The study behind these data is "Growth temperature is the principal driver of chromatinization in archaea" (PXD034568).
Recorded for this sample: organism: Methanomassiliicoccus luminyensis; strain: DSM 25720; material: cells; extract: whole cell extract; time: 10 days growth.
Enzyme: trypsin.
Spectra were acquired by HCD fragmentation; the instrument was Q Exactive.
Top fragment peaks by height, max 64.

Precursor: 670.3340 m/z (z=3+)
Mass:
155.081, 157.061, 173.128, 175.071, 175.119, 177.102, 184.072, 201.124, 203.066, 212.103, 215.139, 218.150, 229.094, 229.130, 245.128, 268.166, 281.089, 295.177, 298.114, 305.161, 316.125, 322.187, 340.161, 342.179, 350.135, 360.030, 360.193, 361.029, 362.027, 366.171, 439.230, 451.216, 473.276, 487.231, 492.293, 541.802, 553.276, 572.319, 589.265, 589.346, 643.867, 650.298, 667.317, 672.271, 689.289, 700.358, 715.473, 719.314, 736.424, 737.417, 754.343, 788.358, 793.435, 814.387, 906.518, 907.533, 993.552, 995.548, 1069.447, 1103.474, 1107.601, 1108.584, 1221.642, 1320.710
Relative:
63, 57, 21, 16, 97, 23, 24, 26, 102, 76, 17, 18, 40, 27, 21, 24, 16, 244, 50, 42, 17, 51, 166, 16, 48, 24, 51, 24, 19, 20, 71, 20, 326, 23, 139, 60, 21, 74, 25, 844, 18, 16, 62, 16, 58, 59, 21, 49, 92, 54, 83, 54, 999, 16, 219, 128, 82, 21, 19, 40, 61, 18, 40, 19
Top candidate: SDFPNQVNNSLGFPGIFR, near certain, 99%
PTMs: none; Molecular formula: C91H133N25O27; Theoretical neutral mass: 2007.9803 Da; Precursor error: -0.1 ppm; Bonds covered: 13 of 17; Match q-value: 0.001
Annotated peaks: 175.119: y(1), 322.187: y(2), 492.293: y(4), 589.346: y(5), 295.177: y(5) 2+, 736.424: y(6), 793.435: y(7), 906.518: y(8), 993.552: y(9), 1107.601: y(10), 1221.642: y(11), 1320.710: y(12), 203.066: b(2), 350.135: b(3), 689.289: b(6), 788.358: b(7), 1103.474: b(10), 305.161: y(2)-NH3, 572.319: y(5)-NH3, 360.193: y(6)-NH3 2+, 672.271: b(6)-NH3, 175.071: a(2), 155.081: PG internal, 173.128: SL-CO internal, 201.124: SL internal, 212.103: PN internal, 229.094: NN internal, 245.128: FP internal, 268.166: PGI internal, 298.114: NNS-H2O internal, 316.125: NNS internal, 340.161: PNQ internal, 342.179: NQV internal, 439.230: PNQV internal, 487.231: FPNQ internal, 553.276: PNQVN internal, 667.317: PNQVNN internal